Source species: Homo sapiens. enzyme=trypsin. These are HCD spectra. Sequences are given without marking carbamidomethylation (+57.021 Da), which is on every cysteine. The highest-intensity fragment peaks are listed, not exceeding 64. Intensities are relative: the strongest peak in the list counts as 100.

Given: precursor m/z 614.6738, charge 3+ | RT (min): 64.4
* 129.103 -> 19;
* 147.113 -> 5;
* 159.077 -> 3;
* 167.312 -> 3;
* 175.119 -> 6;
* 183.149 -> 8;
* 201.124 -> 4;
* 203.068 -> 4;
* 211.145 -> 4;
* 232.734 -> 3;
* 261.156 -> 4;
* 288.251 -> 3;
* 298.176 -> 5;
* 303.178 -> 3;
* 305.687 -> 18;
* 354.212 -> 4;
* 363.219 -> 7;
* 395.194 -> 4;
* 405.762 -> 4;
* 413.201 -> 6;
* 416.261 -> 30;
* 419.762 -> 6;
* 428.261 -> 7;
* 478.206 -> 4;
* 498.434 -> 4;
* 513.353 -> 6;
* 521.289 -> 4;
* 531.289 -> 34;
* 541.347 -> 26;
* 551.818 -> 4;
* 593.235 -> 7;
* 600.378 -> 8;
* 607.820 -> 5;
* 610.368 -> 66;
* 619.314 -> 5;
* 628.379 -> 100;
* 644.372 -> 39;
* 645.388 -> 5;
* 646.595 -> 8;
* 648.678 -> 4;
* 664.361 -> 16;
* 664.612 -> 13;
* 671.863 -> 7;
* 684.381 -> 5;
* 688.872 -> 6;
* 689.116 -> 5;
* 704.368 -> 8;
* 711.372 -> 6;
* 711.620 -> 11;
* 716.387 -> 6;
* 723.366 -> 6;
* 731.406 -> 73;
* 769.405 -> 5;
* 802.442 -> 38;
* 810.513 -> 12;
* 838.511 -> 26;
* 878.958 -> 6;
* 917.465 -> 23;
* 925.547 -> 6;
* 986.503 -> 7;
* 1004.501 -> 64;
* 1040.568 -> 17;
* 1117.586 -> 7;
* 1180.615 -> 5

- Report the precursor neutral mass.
  It is 1841.000 Da, since (m/z − 1.00728) × 3 gives that value.

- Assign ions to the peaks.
  175.119 is y1, 303.178 is y2, 416.261 is y3, 531.289 is y4, 644.372 is y5, 731.406 is y6, 802.442 is y7, 917.465 is y8, 1004.501 is y9, 1117.586 is y10, 607.820 is y11 2+, 428.261 is b4, 541.347 is b5, 628.379 is b6, 363.219 is b7 2+, 838.511 is b8, 419.762 is b8 2+, 925.547 is b9, 1040.568 is b10, 610.368 is b6-H2O, 305.687 is b6-H2O 2+, 354.212 is b7-H2O 2+, 513.353 is a5, 159.077 is internal AS, 183.149 is internal PL-CO, 201.124 is internal LS, 203.068 is internal SD, 211.145 is internal PL, 298.176 is internal ISP, 413.201 is internal PLSD

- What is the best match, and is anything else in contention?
  RALSISPLSDASLDLQR 0.99

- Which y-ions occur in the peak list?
  y1, y2, y3, y4, y5, y6, y7, y8, y9, y10 and y11.

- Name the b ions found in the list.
  b4, b5, b6, b7, b8, b9 and b10.

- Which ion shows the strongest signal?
  The signal at m/z 628.379 corresponds to b6, namely the first 6 residues (RALSIS), charge 1+.

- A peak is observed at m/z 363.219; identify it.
  What appears at m/z 363.219 is b7 2+, namely the first 7 residues (RALSISP), charge 2+.